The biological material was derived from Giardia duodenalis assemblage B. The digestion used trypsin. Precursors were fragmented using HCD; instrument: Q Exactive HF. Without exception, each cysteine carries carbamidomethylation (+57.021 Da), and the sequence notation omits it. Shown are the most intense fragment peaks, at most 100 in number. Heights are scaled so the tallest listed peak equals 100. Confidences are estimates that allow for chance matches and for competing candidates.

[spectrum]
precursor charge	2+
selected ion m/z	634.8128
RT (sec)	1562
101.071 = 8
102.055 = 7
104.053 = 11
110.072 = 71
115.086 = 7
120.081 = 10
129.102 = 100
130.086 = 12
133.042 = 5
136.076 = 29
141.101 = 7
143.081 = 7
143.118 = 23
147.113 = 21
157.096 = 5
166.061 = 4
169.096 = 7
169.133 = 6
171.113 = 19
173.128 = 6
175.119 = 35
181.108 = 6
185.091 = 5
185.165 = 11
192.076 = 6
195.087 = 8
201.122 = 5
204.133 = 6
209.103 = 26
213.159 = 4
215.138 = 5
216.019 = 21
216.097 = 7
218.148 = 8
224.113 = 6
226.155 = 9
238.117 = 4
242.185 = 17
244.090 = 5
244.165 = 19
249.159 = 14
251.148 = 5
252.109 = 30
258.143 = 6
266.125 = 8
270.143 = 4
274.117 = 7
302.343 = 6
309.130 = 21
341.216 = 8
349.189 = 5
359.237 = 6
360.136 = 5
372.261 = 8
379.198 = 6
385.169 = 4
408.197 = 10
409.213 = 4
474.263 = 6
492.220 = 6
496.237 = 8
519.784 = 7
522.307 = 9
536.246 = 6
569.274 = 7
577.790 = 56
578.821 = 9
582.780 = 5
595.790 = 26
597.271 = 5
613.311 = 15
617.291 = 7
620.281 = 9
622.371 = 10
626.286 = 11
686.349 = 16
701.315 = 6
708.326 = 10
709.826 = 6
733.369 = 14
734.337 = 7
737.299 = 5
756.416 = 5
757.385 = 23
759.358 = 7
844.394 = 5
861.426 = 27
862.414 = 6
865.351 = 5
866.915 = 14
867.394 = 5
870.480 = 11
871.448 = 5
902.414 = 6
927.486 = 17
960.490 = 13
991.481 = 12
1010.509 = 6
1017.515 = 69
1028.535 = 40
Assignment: [Carbamyl]-AHGVQLQMGER
Chance of being right: 90%
Modifications: carbamylation on the N-terminus; Elemental formula: C51H85N19O17S; Theoretical neutral mass: 1267.6092 Da; Matched intensity: 32%; Cleavages seen: 8 of 10; Neutral mass: 1267.611 Da; Residues whose order the peaks leave open: M8-E10
Peaks accounted for:
101.07: immonium Q
102.06: immonium E
104.05: immonium M
110.07: immonium H
175.12: y1
224.11: a2
252.11: b2
309.13: b3
341.22: internal VQL
408.20: b4
492.22: y4
569.27: y10-NH3++
577.79: y10++
620.28: y5
733.37: y6
844.39: y7-NH3
861.43: y7
960.49: y8
1017.52: y9